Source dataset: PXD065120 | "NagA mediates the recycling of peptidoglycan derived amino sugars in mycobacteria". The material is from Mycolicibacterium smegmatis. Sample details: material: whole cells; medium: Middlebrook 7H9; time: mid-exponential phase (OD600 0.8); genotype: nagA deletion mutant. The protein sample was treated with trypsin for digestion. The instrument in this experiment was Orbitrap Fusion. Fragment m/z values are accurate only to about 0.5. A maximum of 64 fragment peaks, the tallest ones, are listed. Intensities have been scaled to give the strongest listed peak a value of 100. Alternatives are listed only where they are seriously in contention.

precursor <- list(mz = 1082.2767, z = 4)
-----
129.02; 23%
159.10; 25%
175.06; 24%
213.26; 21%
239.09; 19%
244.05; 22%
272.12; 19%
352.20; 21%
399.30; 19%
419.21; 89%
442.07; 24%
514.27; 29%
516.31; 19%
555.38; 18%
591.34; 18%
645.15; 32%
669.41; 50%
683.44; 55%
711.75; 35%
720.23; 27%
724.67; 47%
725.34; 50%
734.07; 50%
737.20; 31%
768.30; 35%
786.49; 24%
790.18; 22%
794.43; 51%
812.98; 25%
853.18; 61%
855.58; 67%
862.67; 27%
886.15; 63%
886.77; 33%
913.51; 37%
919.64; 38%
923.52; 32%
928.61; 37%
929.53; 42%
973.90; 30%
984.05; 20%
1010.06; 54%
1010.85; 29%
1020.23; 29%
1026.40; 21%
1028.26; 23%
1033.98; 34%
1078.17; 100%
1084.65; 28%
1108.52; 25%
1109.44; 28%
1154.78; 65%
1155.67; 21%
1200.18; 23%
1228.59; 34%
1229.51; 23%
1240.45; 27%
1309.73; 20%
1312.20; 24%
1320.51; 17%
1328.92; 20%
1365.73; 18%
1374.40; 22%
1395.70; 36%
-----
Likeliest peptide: RLEDALSGASVEHTIEFYPAGHGFAVPDHLSVYDEAAAQR
Conf.: confident
Modifications: none | Elemental formula: C192H285N53O62 | Bonds covered: 18 of 39 | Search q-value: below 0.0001 | Taxon: Mycolicibacterium smegmatis
What each peak is: a1 (129.02), y1 (175.06), b3 (399.30), b4 (514.27), y5 (516.31), y10^2+ (555.38), y6 (645.15), b13^2+ (683.44), b14^2+ (734.07), y14^2+ (786.49), b22^3+ (794.43), b25^3+ (886.15), b9 (913.51), y8 (923.52), b17^2+ (928.61), b18^2+ (1010.06), parent-H2O^4+ (1078.17), y10 (1109.44), y22^2+ (1154.78), b12 (1228.59), b12 isotope (1229.51), y24^2+ (1309.73), b25^2+ (1328.92), b13 (1365.73), y25^2+ (1374.40)